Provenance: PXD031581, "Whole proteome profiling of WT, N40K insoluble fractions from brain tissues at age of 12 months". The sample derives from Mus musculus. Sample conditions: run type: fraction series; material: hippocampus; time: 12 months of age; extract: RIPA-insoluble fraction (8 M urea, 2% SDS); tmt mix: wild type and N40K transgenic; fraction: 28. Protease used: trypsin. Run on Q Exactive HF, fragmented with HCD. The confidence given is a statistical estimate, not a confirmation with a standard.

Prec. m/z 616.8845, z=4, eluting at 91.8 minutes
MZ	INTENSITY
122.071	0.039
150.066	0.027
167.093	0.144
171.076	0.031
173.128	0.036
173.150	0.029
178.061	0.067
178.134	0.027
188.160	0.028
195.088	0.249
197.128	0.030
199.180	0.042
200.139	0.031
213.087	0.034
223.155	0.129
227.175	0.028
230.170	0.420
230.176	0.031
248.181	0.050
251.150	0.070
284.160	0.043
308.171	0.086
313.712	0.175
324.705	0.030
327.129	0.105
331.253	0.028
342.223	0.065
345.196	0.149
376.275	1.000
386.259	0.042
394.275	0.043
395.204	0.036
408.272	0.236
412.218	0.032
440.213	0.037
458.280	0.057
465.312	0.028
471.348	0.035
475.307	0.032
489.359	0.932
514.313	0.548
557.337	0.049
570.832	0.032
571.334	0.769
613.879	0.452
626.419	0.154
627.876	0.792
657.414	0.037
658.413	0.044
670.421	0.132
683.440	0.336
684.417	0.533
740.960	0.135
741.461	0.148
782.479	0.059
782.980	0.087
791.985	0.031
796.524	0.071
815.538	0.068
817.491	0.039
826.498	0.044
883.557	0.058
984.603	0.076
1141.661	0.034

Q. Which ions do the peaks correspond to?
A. 376.275 -> y1+; 489.359 -> y2+; 627.876 -> b7++; 571.334 -> b6++; 514.313 -> b5++; 684.417 -> b8++; 230.170 -> whole tag; 683.440 -> y4+; 195.088 -> int GH; 408.272 -> b3++; 313.712 -> y3++; 626.419 -> y3+; 345.196 -> b1+; 741.461 -> b9++ M+1; 167.093 -> int GH-CO; 740.960 -> b9++; 223.155 -> int HI-CO; 327.129 -> int PDN; 782.980 -> b10-H2O++ M+1; 308.171 -> int LGH; 984.603 -> y7+; 796.524 -> y5+; 251.150 -> int HI; 815.538 -> b3+; 342.223 -> y4++; 782.479 -> b10-H2O++; 883.557 -> y6+; 458.280 -> b2+; 199.180 -> int LL-CO; 440.213 -> int PDNL; 395.204 -> int SLGH; 471.348 -> y2-H2O+; 213.087 -> int PD; 1141.661 -> b6+; 227.175 -> int LL

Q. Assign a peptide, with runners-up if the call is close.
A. (tmt)-DLK(tmt)PDNLLITSLGHIK(tmt)
Match probability: 99%
Close rivals: nothing close

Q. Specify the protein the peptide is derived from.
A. Microtubule-associated serine/threonine-protein kinase 3 (Mast3, Q3U214), residues 512 to 527.

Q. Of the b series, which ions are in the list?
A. b1, b2, b3, b5, b6, b7, b8 and b9.